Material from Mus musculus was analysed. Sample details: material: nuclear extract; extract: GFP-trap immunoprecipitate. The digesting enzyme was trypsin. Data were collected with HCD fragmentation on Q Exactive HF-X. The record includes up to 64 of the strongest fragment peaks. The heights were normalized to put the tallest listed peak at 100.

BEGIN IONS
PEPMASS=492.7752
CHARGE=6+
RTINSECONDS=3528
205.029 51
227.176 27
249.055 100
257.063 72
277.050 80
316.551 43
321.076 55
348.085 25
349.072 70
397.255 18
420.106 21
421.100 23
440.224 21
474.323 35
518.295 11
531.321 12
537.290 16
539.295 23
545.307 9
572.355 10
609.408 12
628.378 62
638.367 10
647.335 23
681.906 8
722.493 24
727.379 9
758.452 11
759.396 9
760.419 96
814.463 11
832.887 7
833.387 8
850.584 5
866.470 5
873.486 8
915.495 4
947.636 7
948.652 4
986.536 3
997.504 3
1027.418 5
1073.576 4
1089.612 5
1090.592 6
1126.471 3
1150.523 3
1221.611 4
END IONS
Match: QLVARPDVVEMHDVTAQDPKLLVHLK, 60%
Precursor neutral mass: 2950.608 Da
Peak identities: y8(3+) at 316.55, y3 at 397.26, y8(2+) at 474.32, b10-18(2+) at 545.31, y5 at 609.41, y12(2+) at 681.91, y6 at 722.49, y7 at 850.58, y8 at 947.64, b10-18 at 1089.61, b10-17 at 1090.59
Likely also present: KIVDQIRPDRQTLMWSATWPKEVR [z=6] - y4 at 531.32, y5 at 628.38, y8 at 986.54, y9 at 1073.58